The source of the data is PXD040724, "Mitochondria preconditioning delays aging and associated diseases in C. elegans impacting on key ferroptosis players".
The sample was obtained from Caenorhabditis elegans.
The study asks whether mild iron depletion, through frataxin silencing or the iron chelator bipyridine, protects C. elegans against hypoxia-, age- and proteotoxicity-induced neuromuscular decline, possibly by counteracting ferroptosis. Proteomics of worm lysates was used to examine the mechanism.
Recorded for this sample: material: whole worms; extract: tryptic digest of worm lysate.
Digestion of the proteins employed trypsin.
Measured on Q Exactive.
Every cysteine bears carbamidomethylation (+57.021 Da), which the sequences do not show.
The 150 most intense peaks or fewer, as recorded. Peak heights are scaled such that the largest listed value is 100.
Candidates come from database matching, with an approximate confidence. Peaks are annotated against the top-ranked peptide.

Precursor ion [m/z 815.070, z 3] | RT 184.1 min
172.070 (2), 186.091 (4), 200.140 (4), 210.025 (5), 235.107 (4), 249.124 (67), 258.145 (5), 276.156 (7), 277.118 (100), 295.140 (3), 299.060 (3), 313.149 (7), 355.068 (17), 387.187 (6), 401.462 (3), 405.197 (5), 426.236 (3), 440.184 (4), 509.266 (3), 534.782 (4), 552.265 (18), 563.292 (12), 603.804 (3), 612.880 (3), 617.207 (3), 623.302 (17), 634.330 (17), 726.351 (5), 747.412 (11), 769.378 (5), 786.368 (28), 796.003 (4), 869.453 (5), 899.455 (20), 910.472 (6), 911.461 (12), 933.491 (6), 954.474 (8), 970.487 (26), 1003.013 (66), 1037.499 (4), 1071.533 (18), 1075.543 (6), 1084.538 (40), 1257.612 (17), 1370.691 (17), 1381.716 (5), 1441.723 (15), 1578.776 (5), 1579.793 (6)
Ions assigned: y2 +EK (276.156) | y3 +E (405.197) | y4 +F (552.265) | y5 +A (623.302) | y6 +Y (786.368) | y7 +L (899.455) | y8 +A (970.487) | y9 +T (1071.533) | y10 +W (1257.612) | y11 +L (1370.691) | y12 +A (1441.723) | y13 +H (1578.776) | y15++ +QL (910.472) | b2 +FE (277.118) | b3 +Y (440.184) | b18++ (1084.538) | y2-H2O (258.145) | y3-H2O (387.187) | y18-NH3++ (1075.543) | a2 (249.124) | internal YA (235.107) | internal PSQ-H2O (295.140) | internal PSQ (313.149) | internal PSQL (426.236) | internal PSQLH (563.292) | internal PSQLHA (634.330) | y13 iso1 (1579.793)
Interpretation: FEYPSQLHALWTALYAFEEK
Conf.: 99%
Also possible: none
Molecular formula: C118H163N25O32 | Matched intensity: 72% | Protein match: E1 ubiquitin-activating enzyme (uba-1, Q27481) | Position in protein: 376-395 | Organism: Caenorhabditis elegans